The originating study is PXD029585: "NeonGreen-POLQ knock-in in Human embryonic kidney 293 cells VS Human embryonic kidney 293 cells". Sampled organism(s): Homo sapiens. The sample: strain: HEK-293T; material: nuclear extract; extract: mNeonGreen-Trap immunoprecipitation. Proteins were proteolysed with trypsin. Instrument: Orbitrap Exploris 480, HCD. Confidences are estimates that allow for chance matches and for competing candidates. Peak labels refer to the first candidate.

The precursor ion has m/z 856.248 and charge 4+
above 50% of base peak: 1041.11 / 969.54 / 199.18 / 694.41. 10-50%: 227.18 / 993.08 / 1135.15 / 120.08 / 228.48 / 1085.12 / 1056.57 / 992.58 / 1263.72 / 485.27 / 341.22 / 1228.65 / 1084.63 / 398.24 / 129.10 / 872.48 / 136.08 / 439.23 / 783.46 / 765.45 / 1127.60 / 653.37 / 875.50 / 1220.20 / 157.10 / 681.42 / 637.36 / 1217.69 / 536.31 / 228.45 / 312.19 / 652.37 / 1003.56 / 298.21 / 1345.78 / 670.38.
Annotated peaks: 1041.11 is y20 2+, 199.18 is a2, 694.41 is y20 3+, 227.18 is b2, 993.08 is y19 2+ isotope, 1135.15 is y22 2+, 1085.12 is y21 2+ isotope, 992.58 is y19 2+, 1263.72 is y25 2+, 341.22 is y3, 1084.63 is y21 2+, 398.24 is y4, 129.10 is y1-H2O, 783.46 is b8, 765.45 is b8-H2O, 875.50 is y9, 1220.20 is y24 2+, 681.42 is y7, 1217.69 is y12, 536.31 is int. PPLLD, 312.19 is int. PTL, 652.37 is b7-H2O, 1003.56 is y10, 298.21 is b3, 1345.78 is y13, 670.38 is b7
Candidate sequences:
  LIASSPTLISGITSPPLLDSIKTIQGHGLLGPPK 99%
Molecular formula: C156H265N39O46 | Monoisotopic mass: 3420.9596 Da | Intensity explained: 68% | Protein: Zinc finger protein 362 (ZNF362, Q5T0B9) | Residues: 156-189 | Organism: Homo sapiens | Observed mass: 3420.963 Da
Probable second peptide in the scan: AGQTVTIWAANAGVTASPPTDLIWK, charge 3, m/z 856.79; its peaks: 872.48 is y7, 969.54 is y8, 1056.57 is y9, 1127.60 is y10, 1228.65 is y11